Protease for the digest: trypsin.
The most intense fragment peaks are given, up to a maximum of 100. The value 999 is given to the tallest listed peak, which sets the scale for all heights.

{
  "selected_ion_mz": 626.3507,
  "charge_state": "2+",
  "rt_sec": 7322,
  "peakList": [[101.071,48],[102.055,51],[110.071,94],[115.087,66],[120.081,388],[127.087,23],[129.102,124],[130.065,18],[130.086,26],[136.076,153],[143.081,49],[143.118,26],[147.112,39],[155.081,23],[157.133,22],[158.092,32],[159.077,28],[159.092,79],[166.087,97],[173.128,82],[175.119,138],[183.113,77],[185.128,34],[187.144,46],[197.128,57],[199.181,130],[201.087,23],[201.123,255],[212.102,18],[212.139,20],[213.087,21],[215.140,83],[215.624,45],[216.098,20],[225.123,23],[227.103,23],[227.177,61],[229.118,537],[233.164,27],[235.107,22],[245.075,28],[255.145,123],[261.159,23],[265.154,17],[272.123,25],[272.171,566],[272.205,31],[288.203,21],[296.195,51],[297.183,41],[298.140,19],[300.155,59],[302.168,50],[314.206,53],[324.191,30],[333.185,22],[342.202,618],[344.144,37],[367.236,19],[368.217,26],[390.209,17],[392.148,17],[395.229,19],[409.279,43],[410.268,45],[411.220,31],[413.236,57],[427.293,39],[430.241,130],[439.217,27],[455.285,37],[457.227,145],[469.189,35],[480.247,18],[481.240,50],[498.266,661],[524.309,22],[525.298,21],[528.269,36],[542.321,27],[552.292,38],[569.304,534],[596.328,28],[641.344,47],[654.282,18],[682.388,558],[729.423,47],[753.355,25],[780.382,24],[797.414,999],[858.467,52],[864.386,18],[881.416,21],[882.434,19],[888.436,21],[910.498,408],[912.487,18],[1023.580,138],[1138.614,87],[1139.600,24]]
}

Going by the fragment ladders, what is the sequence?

The precursor has m/z 626.3507 and charge 2+, which gives a neutral mass of 1250.687 Da.

We read the y series from the C-terminus, starting from water plus a proton (19.018):
y1 175.119: +156.101 = R
y2 272.171: +97.052 = P
y4 498.266: +226.095 = a gap that fits E + P (order open)
y5 569.304: +71.038 = A
y6 682.388: +113.084 = L/I
y7 797.414: +115.026 = D
y8 910.498: +113.084 = L/I
y9 1023.580: +113.082 = L/I
y10 1138.614: +115.034 = D
Whole peptide (MH+) minus the last y ion: 113.08 = L/I

b ions, from the N-terminus, starting at a proton (1.007):
b2 229.118: +228.111 = a gap that fits D + L/I, or E + V, or M + P (order open)
b3 342.202: +113.084 = L/I
b4 455.285: +113.083 = L/I

What the steps support is LDLLDLA[226.095]PR; they leave the rest open. Leu and Ile weigh the same, so both are written L.

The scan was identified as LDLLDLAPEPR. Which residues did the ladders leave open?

226.095 Da is PE, whose residues add up to 226.095.
The whole peptide comes to 1250.687 Da, against 1250.687 measured.

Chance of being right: 0.99
Peak assignments: 102.06 = imm(E), 157.13 = int. LA-CO, 158.09 = y1-NH3, 175.12 = y1, 185.13 = int. LA, 199.18 = int. LL-CO, 201.12 = a2, 227.10 = int. PE, 227.18 = int. LL, 229.12 = b2, 255.15 = y2-NH3, 272.17 = y2, 298.14 = int. APE, 300.16 = int. DLA, 314.21 = a3, 324.19 = b3-H2O, 333.19 = y6-NH3^2, 342.20 = b3, 390.21 = y7-H2O^2, 413.24 = int. LDLA, 427.29 = a4, 455.29 = b4, 457.23 = int. DLLD, 481.24 = y4-NH3, 498.27 = y4, 569.30 = y5, 682.39 = y6, 780.38 = y7-NH3, 797.41 = y7, 910.50 = y8, 1023.58 = y9, 1138.61 = y10